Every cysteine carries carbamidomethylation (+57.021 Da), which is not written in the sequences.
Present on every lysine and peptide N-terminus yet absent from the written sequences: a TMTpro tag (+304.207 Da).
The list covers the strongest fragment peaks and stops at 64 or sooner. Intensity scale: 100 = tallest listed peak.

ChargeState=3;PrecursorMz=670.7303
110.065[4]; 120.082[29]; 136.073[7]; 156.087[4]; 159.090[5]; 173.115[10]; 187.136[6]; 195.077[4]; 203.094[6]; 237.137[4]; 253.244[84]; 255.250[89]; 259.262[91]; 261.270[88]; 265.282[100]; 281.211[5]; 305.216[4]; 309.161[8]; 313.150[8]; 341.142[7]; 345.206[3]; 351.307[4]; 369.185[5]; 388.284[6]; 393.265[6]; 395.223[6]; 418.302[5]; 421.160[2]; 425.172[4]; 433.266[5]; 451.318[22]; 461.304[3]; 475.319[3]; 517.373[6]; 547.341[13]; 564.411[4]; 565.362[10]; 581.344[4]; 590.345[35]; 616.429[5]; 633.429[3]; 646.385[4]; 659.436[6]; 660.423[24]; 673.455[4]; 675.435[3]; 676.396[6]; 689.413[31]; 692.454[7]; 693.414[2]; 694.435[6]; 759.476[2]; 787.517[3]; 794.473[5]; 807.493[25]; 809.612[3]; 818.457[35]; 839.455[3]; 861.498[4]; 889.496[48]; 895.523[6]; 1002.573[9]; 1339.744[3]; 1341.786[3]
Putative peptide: VADVEALLTTQNK (99%)
Calculated mass: 2009.1654 Da
Precursor error: +1.8 ppm
Intensity explained: 23%
Cleavages seen: 11 of 12
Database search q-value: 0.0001
Neutral mass: 2009.169 Da
Residues the ladder does not order: V1-A2
Peak annotations: 305.216 cleaved tag, 451.318 y1, 475.319 b2, 565.362 y2, 590.345 b3, 676.396 y3-NH3, 689.413 b4, 693.414 y3, 794.473 y4, 818.457 b5, 861.498 a6, 889.496 b6, 895.523 y5, 1002.573 b7

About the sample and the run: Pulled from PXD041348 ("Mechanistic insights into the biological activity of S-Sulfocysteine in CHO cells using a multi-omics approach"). organism=Cricetulus griseus. Experimental condition: run type: fraction series; strain: CHO-K1 GS; material: cells; extract: tryptic peptides, high pH reversed-phase fraction; fraction: fraction 3. The protease here was trypsin. For these measurements the instrument was timsTOF Pro.